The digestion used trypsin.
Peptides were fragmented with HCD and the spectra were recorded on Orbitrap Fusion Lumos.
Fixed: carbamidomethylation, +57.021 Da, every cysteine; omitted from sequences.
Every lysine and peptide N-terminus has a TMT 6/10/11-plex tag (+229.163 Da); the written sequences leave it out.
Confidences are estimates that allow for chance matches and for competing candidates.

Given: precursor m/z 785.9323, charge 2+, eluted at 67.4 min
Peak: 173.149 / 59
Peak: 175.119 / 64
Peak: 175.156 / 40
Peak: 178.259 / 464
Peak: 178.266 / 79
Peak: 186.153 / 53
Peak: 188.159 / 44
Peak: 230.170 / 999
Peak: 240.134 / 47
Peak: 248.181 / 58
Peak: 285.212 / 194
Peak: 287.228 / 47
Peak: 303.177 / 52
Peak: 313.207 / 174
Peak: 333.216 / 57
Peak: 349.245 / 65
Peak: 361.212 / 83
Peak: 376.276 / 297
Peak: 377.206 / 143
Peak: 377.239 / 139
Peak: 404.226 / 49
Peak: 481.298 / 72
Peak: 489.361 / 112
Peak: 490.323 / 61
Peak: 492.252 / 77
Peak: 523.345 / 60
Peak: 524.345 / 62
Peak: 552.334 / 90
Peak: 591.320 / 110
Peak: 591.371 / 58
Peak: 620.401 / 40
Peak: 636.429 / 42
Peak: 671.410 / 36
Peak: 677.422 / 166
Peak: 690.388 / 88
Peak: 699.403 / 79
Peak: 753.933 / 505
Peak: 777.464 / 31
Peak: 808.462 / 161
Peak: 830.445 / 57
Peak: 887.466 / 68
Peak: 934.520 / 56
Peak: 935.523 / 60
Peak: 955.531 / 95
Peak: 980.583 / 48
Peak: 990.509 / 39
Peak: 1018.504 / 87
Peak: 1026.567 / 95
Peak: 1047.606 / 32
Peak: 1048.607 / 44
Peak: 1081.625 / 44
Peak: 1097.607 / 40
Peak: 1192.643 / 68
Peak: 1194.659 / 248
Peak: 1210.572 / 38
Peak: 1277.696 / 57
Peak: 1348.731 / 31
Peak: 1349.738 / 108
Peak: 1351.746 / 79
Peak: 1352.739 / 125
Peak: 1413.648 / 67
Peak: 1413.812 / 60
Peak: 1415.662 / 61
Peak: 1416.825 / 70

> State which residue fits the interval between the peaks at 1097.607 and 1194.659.
gap=97.052; residue=proline (P); residue mass=97.053

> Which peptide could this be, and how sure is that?
M(ox)PAAFMGMLK
Confidence: very strong, 99%

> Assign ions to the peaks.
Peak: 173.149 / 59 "?"
Peak: 175.119 / 64 "?"
Peak: 175.156 / 40 "?"
Peak: 178.259 / 464 "?"
Peak: 178.266 / 79 "?"
Peak: 186.153 / 53 "?"
Peak: 188.159 / 44 "?"
Peak: 230.170 / 999 "intact tag"
Peak: 240.134 / 47 "int PAA"
Peak: 248.181 / 58 "?"
Peak: 285.212 / 194 "?"
Peak: 287.228 / 47 "?"
Peak: 303.177 / 52 "?"
Peak: 313.207 / 174 "?"
Peak: 333.216 / 57 "?"
Peak: 349.245 / 65 "?"
Peak: 361.212 / 83 "?"
Peak: 376.276 / 297 "y1"
Peak: 377.206 / 143 "b1"
Peak: 377.239 / 139 "?"
Peak: 404.226 / 49 "?"
Peak: 481.298 / 72 "b3-CH4SO"
Peak: 489.361 / 112 "y2"
Peak: 490.323 / 61 "?"
Peak: 492.252 / 77 "?"
Peak: 523.345 / 60 "?"
Peak: 524.345 / 62 "?"
Peak: 552.334 / 90 "b4-CH4SO"
Peak: 591.320 / 110 "?"
Peak: 591.371 / 58 "?"
Peak: 620.401 / 40 "y3"
Peak: 636.429 / 42 "?"
Peak: 671.410 / 36 "?"
Peak: 677.422 / 166 "y4"
Peak: 690.388 / 88 "?"
Peak: 699.403 / 79 "b5-CH4SO"
Peak: 753.933 / 505 "p-CH4SO^2"
Peak: 777.464 / 31 "?"
Peak: 808.462 / 161 "y5"
Peak: 830.445 / 57 "b6-CH4SO"
Peak: 887.466 / 68 "b7-CH4SO"
Peak: 934.520 / 56 "?"
Peak: 935.523 / 60 "?"
Peak: 955.531 / 95 "y6"
Peak: 980.583 / 48 "?"
Peak: 990.509 / 39 "?"
Peak: 1018.504 / 87 "b8-CH4SO"
Peak: 1026.567 / 95 "y7"
Peak: 1047.606 / 32 "?"
Peak: 1048.607 / 44 "?"
Peak: 1081.625 / 44 "?"
Peak: 1097.607 / 40 "y8"
Peak: 1192.643 / 68 "?"
Peak: 1194.659 / 248 "y9"
Peak: 1210.572 / 38 "?"
Peak: 1277.696 / 57 "?"
Peak: 1348.731 / 31 "?"
Peak: 1349.738 / 108 "?"
Peak: 1351.746 / 79 "?"
Peak: 1352.739 / 125 "?"
Peak: 1413.648 / 67 "?"
Peak: 1413.812 / 60 "?"
Peak: 1415.662 / 61 "?"
Peak: 1416.825 / 70 "?"
Probable co-eluting peptide: FLTSQQLFK/2 at m/z 785.47, with b2 490.323, y2 523.345, b3 591.371, y3 636.429, b6 934.520, b7 1047.606